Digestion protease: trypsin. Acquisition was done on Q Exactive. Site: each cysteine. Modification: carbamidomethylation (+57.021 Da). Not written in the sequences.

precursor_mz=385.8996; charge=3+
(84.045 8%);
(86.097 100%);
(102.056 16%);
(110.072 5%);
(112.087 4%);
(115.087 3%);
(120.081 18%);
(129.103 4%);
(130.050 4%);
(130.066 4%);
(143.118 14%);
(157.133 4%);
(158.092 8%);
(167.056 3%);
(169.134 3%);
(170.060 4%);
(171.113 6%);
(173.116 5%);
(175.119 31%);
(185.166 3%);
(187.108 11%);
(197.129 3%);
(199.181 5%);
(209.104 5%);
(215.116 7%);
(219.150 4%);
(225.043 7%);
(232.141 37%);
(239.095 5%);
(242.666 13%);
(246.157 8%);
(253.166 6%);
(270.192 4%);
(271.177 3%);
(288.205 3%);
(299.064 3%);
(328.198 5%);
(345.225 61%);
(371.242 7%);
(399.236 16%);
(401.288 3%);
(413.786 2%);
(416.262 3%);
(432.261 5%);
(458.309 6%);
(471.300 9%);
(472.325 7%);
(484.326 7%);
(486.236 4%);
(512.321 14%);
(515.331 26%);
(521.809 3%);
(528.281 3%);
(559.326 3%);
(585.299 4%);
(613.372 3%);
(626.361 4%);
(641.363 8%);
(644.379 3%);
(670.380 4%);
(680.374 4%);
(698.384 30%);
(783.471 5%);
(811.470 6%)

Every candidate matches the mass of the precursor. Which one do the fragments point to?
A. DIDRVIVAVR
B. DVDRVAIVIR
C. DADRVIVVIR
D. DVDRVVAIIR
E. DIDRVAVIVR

D, namely DVDRVVAIIR. The b and y ions that match come to 4 for A, 6 for B, 2 for C, 8 for D and 1 for E.

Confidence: 99%
Peak assignments:
| m/z | ion |
|---|---|
| 86.10 | imm. L/I |
| 175.12 | y1 |
| 512.32 | y9-NH3^2 |
| 187.11 | a2 |
| 471.30 | y8^2 |
| 158.09 | y1-NH3 |
| 472.33 | y4 |
| 270.19 | y2-H2O |
| 585.30 | b5 |
| 112.09 | imm. R-NH3 |
| 486.24 | b4 |
| 288.21 | y2 |
| 271.18 | y2-NH3 |
| 401.29 | y3 |
| 413.79 | y7^2 |